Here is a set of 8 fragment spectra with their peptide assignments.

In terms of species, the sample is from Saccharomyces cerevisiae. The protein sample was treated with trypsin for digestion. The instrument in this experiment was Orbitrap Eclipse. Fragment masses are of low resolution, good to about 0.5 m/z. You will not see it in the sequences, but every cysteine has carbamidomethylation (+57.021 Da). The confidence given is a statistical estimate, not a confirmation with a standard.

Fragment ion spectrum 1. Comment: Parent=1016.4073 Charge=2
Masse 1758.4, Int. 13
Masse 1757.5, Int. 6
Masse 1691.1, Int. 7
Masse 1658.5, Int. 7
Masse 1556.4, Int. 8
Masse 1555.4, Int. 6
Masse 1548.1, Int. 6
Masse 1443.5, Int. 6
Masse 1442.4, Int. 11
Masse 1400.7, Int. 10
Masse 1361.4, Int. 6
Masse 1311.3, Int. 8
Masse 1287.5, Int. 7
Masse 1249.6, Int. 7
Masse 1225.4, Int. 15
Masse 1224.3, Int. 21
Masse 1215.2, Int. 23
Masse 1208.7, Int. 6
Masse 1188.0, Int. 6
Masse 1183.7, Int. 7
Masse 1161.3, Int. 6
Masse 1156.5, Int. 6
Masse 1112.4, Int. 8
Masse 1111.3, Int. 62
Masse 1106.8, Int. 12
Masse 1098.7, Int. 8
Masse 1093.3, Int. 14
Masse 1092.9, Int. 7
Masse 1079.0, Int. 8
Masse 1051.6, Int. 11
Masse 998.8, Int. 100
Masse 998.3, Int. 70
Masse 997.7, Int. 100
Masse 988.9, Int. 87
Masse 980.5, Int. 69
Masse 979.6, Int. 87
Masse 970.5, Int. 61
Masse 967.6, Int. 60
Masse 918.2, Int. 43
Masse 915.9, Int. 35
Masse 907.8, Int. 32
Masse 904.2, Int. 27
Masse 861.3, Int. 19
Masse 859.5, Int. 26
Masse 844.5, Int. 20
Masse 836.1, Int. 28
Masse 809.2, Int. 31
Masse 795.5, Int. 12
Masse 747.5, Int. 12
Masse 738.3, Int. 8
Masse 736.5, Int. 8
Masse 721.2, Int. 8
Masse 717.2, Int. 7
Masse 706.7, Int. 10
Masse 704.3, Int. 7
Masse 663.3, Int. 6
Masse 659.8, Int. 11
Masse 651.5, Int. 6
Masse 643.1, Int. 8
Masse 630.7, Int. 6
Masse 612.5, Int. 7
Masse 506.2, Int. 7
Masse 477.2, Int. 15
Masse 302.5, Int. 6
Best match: NSGDDTSMLFQDDESDQK - 99%
Ions assigned:
1111.3,y9
915.9,y16(2+)
836.1,y7
904.2,b9-17
1224.3,y10
477.2,y4
1225.4,y10 M+1
1093.3,y9-18
1442.4,y12
721.2,y6
1112.4,y9 M+1
1556.4,b14 M+1
1311.3,b12
1658.5,y14
704.3,y6-17
1555.4,b14
1443.5,y12 M+1
1757.5,b16

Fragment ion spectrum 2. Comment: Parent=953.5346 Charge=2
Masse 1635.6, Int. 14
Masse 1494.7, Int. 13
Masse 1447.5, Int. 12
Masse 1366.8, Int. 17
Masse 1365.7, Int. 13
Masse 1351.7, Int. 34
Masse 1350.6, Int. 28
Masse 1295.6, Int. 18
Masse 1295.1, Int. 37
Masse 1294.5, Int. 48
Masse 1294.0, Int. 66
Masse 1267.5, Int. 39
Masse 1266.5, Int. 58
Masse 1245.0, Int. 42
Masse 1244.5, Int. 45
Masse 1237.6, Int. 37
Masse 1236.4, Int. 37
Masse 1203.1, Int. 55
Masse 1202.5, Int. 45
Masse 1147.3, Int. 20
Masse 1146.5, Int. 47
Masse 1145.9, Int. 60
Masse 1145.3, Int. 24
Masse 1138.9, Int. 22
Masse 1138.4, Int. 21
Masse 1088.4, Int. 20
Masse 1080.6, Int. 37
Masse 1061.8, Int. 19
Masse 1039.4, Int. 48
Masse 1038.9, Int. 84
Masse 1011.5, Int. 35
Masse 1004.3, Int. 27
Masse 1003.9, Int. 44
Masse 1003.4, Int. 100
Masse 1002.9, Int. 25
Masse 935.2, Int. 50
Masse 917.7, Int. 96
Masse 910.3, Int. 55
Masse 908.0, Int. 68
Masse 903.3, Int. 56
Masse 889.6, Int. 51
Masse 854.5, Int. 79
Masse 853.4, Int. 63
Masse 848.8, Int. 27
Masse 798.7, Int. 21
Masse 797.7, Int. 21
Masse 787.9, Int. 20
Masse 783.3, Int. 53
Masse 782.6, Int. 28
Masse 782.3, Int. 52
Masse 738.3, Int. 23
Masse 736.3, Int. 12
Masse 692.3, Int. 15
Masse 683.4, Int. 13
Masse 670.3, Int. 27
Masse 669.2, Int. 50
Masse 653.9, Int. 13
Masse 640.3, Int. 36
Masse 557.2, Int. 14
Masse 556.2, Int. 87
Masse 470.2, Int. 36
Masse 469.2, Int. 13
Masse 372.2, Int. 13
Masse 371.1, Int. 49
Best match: VLISQVWNAIIISMYR - 90%
Ions assigned:
556.2,y4
1266.5,y10
782.3,y6
669.2,y5
1267.5,y10 M+1
1237.6,b11
1080.6,y9
640.3,b6
1011.5,b9
1350.6,b12
670.3,y5 M+1
738.3,y12-18(2+)
557.2,y4 M+1
683.4,y11(2+)
1365.7,y11
469.2,y3

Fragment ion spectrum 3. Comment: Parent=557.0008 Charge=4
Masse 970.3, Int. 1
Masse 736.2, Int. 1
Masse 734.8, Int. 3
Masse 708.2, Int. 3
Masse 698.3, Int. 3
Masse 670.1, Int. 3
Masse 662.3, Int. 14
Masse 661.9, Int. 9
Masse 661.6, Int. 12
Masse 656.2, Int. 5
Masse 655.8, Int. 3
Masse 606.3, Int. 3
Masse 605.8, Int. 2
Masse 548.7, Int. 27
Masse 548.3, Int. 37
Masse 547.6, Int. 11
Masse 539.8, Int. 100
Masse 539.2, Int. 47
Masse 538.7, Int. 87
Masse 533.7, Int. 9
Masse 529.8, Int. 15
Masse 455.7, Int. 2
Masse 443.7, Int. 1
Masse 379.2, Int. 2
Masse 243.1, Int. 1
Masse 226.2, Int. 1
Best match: NQEKEQEEQQQQEGHNNK - 90%
Ions assigned:
661.6,y11-18(2+) or y16(3+)
670.1,y11(2+)
698.3,y6
606.3,y10(2+)
734.8,y12(2+)

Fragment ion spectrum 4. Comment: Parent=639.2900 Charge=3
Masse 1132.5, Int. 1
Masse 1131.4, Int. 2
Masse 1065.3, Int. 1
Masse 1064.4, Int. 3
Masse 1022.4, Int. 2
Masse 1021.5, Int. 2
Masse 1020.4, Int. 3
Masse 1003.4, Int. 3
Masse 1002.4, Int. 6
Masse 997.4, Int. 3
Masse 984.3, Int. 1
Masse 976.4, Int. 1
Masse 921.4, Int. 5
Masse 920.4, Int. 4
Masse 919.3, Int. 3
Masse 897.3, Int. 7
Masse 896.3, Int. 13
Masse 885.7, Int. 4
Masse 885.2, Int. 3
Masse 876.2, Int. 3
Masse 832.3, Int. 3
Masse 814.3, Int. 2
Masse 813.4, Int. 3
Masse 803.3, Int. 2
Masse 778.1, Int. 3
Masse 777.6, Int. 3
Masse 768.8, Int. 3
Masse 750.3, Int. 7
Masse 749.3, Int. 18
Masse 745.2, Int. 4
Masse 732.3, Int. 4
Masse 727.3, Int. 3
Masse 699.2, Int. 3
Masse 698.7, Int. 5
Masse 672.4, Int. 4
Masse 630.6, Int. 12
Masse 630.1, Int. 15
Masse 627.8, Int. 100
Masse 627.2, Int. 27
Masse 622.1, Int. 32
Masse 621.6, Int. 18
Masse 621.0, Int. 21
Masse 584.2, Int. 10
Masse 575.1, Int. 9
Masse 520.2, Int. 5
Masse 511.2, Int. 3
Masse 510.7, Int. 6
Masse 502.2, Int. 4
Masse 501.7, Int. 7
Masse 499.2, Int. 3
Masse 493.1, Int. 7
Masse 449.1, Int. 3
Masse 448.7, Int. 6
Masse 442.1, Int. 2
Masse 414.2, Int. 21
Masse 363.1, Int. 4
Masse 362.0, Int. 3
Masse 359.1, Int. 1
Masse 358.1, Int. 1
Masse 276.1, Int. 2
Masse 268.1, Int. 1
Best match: GFQHGFASSTFDNGTSQK - 99%
Ions assigned:
622.1,y12(2+)
749.3,y7
896.3,y8
584.2,b11(2+)
575.1,b11-18(2+)
750.3,y7 M+1
897.3,y8 M+1
510.7,b10(2+)
1002.4,b10-18
520.2,y5
732.3,y7-17
745.2,b7
1020.4,b10
362.0,y3
919.3,b9
997.4,y9
832.3,b8
1021.5,b10 M+1

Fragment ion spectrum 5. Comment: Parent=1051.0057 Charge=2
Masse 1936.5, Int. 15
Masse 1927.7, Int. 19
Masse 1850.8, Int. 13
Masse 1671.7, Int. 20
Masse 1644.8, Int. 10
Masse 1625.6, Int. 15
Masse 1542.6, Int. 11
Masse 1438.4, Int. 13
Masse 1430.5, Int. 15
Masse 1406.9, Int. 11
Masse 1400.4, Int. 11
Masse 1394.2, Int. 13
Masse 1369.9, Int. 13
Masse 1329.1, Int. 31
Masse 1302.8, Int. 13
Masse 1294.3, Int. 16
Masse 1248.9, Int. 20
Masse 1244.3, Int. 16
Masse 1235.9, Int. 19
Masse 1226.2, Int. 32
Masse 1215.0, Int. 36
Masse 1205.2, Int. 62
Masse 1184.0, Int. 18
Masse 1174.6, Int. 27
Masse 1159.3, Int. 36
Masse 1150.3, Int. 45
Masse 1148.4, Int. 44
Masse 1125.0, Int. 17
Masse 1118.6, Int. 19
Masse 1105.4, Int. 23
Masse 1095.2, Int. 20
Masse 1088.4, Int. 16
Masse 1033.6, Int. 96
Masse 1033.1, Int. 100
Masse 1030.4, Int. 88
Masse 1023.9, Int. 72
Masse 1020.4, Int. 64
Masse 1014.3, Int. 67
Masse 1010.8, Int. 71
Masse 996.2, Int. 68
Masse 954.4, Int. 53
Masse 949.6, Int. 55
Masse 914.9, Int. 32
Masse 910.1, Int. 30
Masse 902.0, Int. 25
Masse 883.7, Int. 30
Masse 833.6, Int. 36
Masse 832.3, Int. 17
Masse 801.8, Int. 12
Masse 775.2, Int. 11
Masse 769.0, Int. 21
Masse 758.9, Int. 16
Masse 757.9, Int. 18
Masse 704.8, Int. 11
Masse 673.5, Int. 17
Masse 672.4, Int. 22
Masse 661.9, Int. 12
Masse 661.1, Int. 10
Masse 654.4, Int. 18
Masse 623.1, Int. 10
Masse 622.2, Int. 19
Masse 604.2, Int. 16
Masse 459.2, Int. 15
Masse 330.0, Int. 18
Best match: (ac)-MEGVYFNIDNGFIEGVVR - 90%
Ions assigned:
996.2,b8
1105.4,y10
672.4,y6
769.0,b6
1671.7,b14
1927.7,y17
622.2,b5
654.4,y6-18
604.2,b5-18
1088.4,y10-17
459.2,b4
1542.6,b13
623.1,b5 M+1

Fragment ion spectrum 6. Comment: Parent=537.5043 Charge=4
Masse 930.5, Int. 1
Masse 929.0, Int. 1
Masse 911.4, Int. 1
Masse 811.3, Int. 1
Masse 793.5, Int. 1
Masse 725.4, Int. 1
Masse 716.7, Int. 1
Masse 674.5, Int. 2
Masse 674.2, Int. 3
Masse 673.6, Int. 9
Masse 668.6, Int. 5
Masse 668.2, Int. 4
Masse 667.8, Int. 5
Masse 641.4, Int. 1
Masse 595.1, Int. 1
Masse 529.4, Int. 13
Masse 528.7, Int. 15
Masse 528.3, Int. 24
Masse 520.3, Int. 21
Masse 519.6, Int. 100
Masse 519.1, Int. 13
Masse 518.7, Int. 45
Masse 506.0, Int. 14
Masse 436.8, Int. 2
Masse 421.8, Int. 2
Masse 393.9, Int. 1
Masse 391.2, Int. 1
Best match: KPASASSSSHGTTHSSASSTGSK - 90%
Ions assigned:
528.3,b17(3+)

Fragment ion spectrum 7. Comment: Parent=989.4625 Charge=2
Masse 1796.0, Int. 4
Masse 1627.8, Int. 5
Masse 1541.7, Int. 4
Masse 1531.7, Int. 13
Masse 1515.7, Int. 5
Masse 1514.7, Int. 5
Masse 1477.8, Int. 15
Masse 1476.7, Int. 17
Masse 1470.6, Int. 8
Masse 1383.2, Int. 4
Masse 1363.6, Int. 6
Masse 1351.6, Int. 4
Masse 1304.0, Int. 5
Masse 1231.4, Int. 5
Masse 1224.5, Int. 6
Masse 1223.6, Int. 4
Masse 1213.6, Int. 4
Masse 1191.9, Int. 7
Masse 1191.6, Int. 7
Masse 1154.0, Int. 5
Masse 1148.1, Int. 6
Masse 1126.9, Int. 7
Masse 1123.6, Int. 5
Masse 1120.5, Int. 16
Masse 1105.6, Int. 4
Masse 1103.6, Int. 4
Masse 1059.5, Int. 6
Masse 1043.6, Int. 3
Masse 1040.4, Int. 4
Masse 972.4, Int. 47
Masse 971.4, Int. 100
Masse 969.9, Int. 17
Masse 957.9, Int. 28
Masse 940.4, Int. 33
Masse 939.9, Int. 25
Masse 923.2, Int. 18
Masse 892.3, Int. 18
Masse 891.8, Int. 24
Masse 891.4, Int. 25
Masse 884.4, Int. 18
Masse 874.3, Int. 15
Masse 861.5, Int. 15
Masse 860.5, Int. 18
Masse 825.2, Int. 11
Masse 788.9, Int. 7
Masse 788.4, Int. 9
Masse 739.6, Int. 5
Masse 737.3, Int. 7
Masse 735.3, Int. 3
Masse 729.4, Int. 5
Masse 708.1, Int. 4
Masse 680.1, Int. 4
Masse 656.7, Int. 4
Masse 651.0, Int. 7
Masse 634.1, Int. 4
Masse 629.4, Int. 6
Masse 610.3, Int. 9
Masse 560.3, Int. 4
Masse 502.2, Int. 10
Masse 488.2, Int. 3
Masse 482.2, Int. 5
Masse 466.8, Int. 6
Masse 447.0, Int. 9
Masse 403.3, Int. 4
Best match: DSSLVNGNANSGGGTSINGTR - 90%
Ions assigned:
923.2,y20-18(2+)
1476.7,y16
1120.5,y12
1477.8,y16 M+1
1531.7,b17
502.2,b5
788.4,y17(2+) or y8-17
1191.6,y13
1059.5,b11
629.4,y6-18
1514.7,b17-17
1515.7,b17-17 M+1
1627.8,b18-18
1213.6,b14-17
560.3,y5
1103.6,y12-17

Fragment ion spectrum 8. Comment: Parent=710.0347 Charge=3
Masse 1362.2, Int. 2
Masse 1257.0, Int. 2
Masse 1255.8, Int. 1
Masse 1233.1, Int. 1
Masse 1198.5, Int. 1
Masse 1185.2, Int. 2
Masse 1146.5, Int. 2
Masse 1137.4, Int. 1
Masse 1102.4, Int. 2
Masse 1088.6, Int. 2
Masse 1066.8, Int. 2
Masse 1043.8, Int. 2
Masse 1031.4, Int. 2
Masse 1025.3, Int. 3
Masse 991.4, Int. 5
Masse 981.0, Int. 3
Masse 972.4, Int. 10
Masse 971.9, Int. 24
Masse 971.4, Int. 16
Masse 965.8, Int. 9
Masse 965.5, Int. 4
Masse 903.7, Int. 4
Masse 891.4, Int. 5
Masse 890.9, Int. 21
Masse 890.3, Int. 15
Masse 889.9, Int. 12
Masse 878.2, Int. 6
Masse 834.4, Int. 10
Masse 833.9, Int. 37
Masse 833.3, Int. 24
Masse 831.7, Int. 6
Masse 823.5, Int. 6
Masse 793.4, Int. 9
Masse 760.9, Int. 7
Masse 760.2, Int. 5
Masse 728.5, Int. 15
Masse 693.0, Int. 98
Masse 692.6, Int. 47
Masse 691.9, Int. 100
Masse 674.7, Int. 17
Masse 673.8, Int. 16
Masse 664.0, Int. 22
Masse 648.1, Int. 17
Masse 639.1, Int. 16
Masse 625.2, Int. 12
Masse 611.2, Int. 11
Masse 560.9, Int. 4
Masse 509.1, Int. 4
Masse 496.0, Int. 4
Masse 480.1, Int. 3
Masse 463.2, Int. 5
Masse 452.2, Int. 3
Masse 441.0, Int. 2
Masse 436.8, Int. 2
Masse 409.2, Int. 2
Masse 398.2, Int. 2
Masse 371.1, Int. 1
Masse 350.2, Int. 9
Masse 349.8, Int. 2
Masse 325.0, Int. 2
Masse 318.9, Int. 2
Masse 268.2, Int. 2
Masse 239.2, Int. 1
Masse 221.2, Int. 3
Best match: DAYIFLELFFEAFPHLR - 90%
Ions assigned:
833.9,y13(2+)
971.9,y15(2+)
648.1,y15(3+)
639.1,y10(2+)
890.3,y14(2+)
350.2,b3
760.2,y12(2+)
463.2,b4
965.5,b8
509.1,y8(2+)